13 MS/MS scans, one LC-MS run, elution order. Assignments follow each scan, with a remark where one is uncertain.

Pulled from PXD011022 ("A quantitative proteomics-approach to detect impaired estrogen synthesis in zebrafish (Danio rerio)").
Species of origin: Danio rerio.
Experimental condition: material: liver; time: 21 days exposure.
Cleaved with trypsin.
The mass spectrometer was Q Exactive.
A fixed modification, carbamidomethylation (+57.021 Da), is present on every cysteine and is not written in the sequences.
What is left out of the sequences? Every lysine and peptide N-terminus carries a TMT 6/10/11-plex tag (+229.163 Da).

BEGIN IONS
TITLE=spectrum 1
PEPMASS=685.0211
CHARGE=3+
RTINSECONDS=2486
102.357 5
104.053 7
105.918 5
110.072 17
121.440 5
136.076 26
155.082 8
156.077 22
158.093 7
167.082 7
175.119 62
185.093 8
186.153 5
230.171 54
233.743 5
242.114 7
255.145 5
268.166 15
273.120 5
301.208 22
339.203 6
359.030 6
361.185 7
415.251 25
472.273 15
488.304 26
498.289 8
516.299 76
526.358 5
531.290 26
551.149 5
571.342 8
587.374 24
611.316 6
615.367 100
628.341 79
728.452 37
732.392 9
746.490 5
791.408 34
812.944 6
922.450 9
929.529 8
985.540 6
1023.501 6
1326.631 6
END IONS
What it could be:
  ANTVLSGGTTMYPGIADR - 0.99
Formula: C85[13C]4H146N23[15N]O29S
Monoisotopic mass: 2052.0513 Da
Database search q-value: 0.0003
Specificity: one end was not made by the enzyme
Peak identities: 615.367 = b4, 628.341 = y6, 516.299 = b3, 175.119 = y1, 230.171 = whole tag, 728.452 = b5, 791.408 = y7, 531.290 = y5, 136.076 = imm. Y, 488.304 = a3, 415.251 = b2, 587.374 = a4, 301.208 = b1, 268.166 = internal PGI, 922.450 = y8, 498.289 = b3-H2O, 929.529 = b8, 155.082 = internal PG, 158.093 = y1-NH3, 361.185 = y3, 104.053 = imm. M, 339.203 = internal PGIA, 611.316 = y6-NH3, 1023.501 = y9, 273.120 = y2-NH3

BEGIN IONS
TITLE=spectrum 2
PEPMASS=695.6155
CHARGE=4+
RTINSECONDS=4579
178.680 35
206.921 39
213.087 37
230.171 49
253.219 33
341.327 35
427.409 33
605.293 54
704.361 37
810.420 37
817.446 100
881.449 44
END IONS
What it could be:
  TCNVLVALEQQSPDIAQGVHVDR isolated at M+1 - 0.60
  something unlisted - 0.40
Peak identities: 817.446 = b5, 605.293 = b3, 230.171 = whole tag, 810.420 = y7, 704.361 = b4, 213.087 = internal PD

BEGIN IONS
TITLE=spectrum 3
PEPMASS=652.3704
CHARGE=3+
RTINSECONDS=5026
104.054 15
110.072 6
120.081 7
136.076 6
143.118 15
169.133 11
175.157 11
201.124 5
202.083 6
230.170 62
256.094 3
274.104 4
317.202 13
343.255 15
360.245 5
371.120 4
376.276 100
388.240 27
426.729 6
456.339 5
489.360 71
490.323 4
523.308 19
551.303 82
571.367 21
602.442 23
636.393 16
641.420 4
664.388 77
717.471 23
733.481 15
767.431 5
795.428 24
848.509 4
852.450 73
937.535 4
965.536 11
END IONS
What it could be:
  SAYLMGLNSADLIK isolated at M+1 - 0.50
  SAYLMGLNSADLLK isolated at M+1 - 0.50
The I/L forms fit the peaks equally well.
Peak identities, assuming the first: 376.276 = y1, 551.303 = b3, 664.388 = b4, 852.450 = b6, 489.360 = y2, 230.170 = whole tag, 388.240 = b2, 795.428 = b5, 602.442 = y3, 717.471 = y4, 523.308 = a3, 636.393 = a4, 104.054 = imm. M, 317.202 = b1, 965.536 = b7, 136.076 = imm. Y, 202.083 = internal NS, 767.431 = a5, 360.245 = a2, 274.104 = internal SAD, 937.535 = a7, 256.094 = internal SAD-H2O

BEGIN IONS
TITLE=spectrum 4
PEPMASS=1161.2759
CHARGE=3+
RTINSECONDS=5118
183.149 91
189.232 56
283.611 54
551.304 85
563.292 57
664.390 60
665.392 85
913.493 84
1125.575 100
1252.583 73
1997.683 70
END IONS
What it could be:
  YASICQQN[+0.9840]GLVPIVEPEILPDGDHDLK isolated at M+2 - 0.55
  something unlisted - 0.45
Peak identities: 1125.575 = y8, 665.392 = b4 isotope, 551.304 = b3, 913.493 = y6, 1252.583 = b9, 664.390 = b4, 563.292 = y8++

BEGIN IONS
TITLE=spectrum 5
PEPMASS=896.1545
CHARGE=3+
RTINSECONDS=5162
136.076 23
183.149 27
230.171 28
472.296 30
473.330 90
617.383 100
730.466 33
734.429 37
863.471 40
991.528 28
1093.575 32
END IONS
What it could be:
  IEYVEAGTPITNQFYIGSPK isolated at M+1 - 0.90
Formula: C119[13C]8H195N25[15N]2O36
Monoisotopic mass: 2684.4467 Da
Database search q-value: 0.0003
Taxon: Danio rerio
Peak identities: 617.383 = y4, 473.330 = y2, 863.471 = b5, 734.429 = b4, 730.466 = y5, 472.296 = b2, 991.528 = b7, 230.171 = whole tag, 136.076 = imm. Y

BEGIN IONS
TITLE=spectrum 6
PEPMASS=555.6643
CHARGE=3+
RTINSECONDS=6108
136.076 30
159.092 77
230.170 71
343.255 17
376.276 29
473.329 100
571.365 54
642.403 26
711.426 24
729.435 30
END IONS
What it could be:
  ILDASWYLPK isolated at M+1 - 0.99
Formula: C75[13C]8H128N14[15N]2O19
Monoisotopic mass: 1662.9751 Da
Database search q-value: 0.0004
Taxon: Danio rerio
Peak identities: 473.329 = y2, 159.092 = imm. W, 230.170 = whole tag, 571.365 = b3, 136.076 = imm. Y, 729.435 = b5, 376.276 = y1, 642.403 = b4, 711.426 = b5-H2O, 343.255 = b1

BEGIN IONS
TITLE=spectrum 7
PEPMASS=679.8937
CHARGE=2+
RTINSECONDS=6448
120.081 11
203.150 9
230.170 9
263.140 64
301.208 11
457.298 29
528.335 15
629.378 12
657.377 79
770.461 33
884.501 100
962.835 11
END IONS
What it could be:
  AVGAELNVLPF - 0.99
Formula: C61[13C]4H104N13[15N]O17
Monoisotopic mass: 1357.7808 Da
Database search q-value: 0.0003
Taxon: Danio rerio
Specificity: one end was not made by the enzyme
Peak identities: 884.501 = b7, 657.377 = b5, 263.140 = y2, 770.461 = b6, 457.298 = b3, 528.335 = b4, 629.378 = a5, 301.208 = b1, 120.081 = imm. F, 230.170 = whole tag

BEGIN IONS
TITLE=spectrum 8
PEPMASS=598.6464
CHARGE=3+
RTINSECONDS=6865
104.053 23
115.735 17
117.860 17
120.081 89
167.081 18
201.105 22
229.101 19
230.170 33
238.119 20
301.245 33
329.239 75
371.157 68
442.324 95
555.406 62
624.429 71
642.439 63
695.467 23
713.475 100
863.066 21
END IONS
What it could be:
  VIISAPSADAPM[+15.9949]FVM - 0.30
  VIISAP[+15.9949]SADAPMFVM - 0.25
  VIISAPSADAP[+15.9949]MFVM - 0.25
  something unlisted - 0.20
The fragments leave the site open.
Taxon: Danio rerio
Peak identities, assuming the first: 713.475 = b5, 442.324 = b2, 120.081 = imm. F, 329.239 = b1, 624.429 = b4-H2O, 371.157 = internal PSAD, 642.439 = b4, 555.406 = b3, 230.170 = whole tag, 301.245 = a1, 104.053 = imm. M, 695.467 = b5-H2O

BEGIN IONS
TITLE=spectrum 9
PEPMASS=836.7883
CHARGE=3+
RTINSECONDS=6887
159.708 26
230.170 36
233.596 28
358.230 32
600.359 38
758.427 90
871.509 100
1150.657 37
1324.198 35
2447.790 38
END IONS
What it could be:
  QLESALEEIDPENALLPAGLR isolated at M+1 - 0.90
Formula: C107[13C]4H184N27[15N]O37
Monoisotopic mass: 2506.3482 Da
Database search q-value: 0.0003
Taxon: Danio rerio
Peak identities: 871.509 = b6, 758.427 = b5, 600.359 = b3, 1150.657 = y11, 230.170 = whole tag, 358.230 = b1

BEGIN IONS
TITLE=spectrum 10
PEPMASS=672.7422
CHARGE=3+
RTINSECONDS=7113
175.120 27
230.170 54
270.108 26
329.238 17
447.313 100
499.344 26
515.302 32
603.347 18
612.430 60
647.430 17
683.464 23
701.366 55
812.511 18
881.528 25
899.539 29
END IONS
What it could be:
  VVALAESLGGIESLAK isolated at M+1 - 0.99
Formula: C85[13C]8H161N19[15N]2O27
Monoisotopic mass: 2014.2080 Da
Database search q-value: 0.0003
Taxon: Danio rerio
Peak identities: 447.313 = y2, 612.430 = b4, 230.170 = whole tag, 899.539 = b7, 499.344 = b3, 881.528 = b7-H2O, 683.464 = b5, 812.511 = b6, 647.430 = y4, 329.238 = b1

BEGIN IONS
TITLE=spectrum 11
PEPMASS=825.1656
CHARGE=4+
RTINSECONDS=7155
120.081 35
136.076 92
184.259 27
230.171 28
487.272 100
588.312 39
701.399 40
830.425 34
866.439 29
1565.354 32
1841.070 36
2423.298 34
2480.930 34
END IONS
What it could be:
  EQPLDDEMKDAFQNAYLELGGLGER isolated at M+1 - 0.60
  something unlisted - 0.40
Peak identities: 487.272 = b2, 136.076 = imm. Y, 701.399 = y7, 588.312 = y6, 120.081 = imm. F, 830.425 = y8, 230.171 = whole tag

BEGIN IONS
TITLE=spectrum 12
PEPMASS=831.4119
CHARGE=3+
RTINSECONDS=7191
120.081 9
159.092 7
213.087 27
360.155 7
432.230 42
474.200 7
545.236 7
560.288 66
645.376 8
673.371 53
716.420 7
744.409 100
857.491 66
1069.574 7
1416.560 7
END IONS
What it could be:
  SDQIALPDFNAGAMENWGLIT - 0.90
Formula: C108[13C]4H171N26[15N]O35S
Monoisotopic mass: 2491.2256 Da
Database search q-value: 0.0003
Taxon: Danio rerio
Specificity: one end was not made by the enzyme
Peak identities: 744.409 = b5, 560.288 = b3, 857.491 = b6, 673.371 = b4, 432.230 = b2, 213.087 = internal PD, 120.081 = imm. F, 645.376 = a4, 1069.574 = b8, 545.236 = internal PDFNA, 474.200 = internal PDFN, 360.155 = internal PDF, 159.092 = imm. W

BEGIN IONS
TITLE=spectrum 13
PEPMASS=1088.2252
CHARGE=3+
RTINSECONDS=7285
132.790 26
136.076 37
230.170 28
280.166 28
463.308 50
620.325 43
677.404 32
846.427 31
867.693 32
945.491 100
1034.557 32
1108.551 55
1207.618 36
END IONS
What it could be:
  DQFPEVYVPTVFENYVADIEVDSK isolated at M+1 - 0.90
Formula: C145[13C]8H227N29[15N]2O47
Monoisotopic mass: 3260.6535 Da
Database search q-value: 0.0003
Peak identities: 945.491 = b6, 1108.551 = b7, 463.308 = y2, 620.325 = b3, 136.076 = imm. Y, 1207.618 = b8, 1034.557 = y7, 677.404 = y4, 846.427 = b5, 230.170 = whole tag